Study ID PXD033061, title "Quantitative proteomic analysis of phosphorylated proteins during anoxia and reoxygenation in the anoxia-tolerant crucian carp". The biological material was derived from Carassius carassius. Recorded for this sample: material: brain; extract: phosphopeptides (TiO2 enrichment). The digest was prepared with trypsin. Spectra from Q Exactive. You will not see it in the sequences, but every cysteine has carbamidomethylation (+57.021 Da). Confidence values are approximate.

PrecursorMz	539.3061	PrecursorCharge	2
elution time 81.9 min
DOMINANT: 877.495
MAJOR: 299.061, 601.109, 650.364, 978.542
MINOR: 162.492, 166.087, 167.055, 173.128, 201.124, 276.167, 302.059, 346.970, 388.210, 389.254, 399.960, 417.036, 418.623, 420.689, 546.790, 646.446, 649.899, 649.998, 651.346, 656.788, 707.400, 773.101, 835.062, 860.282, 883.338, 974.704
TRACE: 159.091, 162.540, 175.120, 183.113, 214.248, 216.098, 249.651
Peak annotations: {"175.120": "y1+ +R", "276.167": "y2+ +T", "389.254": "y3+ +L", "650.364": "y5+ +FN", "877.495": "y8+ +GGL", "978.542": "y9+ +T", "201.124": "b2+ +VT", "183.113": "b2-H2O+", "173.128": "a2+", "216.098": "int TGG"}
Assignment: VTGGLFNLTR - 99%
Modifications: none
Elemental formula: C48H80N14O14
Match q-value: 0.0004
Measured neutral mass: 1076.598 Da